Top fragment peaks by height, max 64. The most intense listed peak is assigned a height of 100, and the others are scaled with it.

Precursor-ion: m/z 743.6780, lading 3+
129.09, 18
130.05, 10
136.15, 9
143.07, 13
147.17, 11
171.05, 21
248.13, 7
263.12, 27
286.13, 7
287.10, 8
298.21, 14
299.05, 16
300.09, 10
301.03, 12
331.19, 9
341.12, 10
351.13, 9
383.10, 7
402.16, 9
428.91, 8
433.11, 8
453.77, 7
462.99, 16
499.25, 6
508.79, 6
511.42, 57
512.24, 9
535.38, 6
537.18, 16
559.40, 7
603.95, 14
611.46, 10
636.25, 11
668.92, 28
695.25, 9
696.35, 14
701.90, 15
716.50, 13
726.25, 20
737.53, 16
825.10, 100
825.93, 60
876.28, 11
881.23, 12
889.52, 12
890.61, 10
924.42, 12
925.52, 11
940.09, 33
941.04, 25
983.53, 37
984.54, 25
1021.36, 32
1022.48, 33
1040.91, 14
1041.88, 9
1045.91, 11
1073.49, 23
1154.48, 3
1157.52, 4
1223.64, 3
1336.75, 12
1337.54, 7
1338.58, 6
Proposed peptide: VASTNDSFAPSMPPMHQQQR
Conf.: 90%
PTMs: none
Molecular formula: C93H145N29O31S2
Theoretical neutral mass: 2228.0103 Da
Backbone bonds with an ion: 7 of 19
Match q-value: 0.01
Fragment matches: 143.07 a2 | 171.05 b2 | 286.13 y2-NH3 | 331.19 a4 | 341.12 b4-H2O | 462.99 y7²⁺ | 511.42 y8²⁺ | 559.40 y4 | 611.46 y10-H2O²⁺ | 668.92 y11²⁺ | 696.35 y5 | 701.90 b14²⁺ | 876.28 b9-NH3 | 924.42 y7 | 1021.36 y8 | 1336.75 y11

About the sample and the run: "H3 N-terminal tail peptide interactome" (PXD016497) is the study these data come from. The sample material stems from Xenopus laevis. Experimental condition: material: egg extract; extract: biotinylated H3.3 N-terminal tail peptide pull-down, streptavidin beads. enzyme=trypsin. These are HCD spectra acquired on Orbitrap Fusion. Expect fragment mass errors of up to 0.5 m/z.